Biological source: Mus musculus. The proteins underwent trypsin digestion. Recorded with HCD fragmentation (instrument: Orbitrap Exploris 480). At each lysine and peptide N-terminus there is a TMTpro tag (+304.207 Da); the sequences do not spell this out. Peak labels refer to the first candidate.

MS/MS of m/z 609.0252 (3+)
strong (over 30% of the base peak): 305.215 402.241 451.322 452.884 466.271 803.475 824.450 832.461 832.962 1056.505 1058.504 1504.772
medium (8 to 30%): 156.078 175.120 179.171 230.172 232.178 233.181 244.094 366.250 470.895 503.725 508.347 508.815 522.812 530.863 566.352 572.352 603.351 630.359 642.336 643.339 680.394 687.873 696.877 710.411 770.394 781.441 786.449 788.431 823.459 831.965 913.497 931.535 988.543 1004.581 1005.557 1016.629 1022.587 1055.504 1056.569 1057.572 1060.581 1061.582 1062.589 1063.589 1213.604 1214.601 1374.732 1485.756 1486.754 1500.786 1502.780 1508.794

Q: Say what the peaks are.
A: 305.215 = intact tag, 402.241 = b4++, 451.322 = y1, 466.271 = b5++, 522.812 = b6++, 566.352 = y2, 572.352 = b2-NH3, 603.351 = precursor-NH3+++, 630.359 = b8++, 680.394 = y3, 687.873 = b9++, 781.441 = y4, 786.449 = b4-NH3, 803.475 = b4, 931.535 = b5, 1004.581 = y6-H2O, 1005.557 = y6-NH3, 1022.587 = y6, 1374.732 = b9

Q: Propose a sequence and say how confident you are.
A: RQVDQLTNDK
Confidence in the match: 99%
Close rivals: n/a

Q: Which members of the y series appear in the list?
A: y1, y2, y3, y4 and y6.